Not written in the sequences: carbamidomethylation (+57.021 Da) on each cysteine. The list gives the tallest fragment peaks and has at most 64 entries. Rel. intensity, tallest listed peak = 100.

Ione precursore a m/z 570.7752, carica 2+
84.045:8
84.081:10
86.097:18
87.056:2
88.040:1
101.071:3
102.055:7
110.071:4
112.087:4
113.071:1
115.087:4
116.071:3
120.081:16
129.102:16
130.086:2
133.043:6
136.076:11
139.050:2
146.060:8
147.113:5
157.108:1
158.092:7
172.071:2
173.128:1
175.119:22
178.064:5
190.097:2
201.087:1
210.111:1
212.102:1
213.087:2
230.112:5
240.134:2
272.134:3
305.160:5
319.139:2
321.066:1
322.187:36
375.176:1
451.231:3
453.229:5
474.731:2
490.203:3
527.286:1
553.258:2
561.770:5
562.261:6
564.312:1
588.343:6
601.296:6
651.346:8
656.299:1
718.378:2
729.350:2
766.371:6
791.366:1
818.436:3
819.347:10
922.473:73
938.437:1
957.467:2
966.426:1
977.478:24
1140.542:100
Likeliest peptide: EFRQEEFR [90%]
Modified residues: none
Formula: C50H73N15O16
Calculated monoisotopic mass: 1139.5360 Da
Error: -0.1 ppm
Bond coverage: 3 of 7
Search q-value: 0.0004
Protein's organism: Homo sapiens
Precursor neutral mass: 1139.536 Da
Order taken from the database: E1-E5
Peak assignments:
175.12,y(1)
322.19,y(2)
451.23,y(3)
819.35,b(6)
966.43,b(7)
157.11,y(1)-H2O
158.09,y(1)-NH3
305.16,y(2)-NH3
272.13,b(4)-H2O²⁺
102.06,a(1)
791.37,a(6)
938.44,a(7)
561.77,p-H2O²⁺
562.26,p-NH3²⁺
1140.54,p
84.05,E-H2O immonium
101.07,Q immonium
112.09,R-NH3 immonium
120.08,F immonium

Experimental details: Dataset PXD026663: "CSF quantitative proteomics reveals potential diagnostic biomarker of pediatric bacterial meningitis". Sample origin: Homo sapiens. Conditions of this sample: material: cerebrospinal fluid. The sample was digested using trypsin. Instrument used: Q Exactive. Note that fragments of known charge are reported as if singly charged.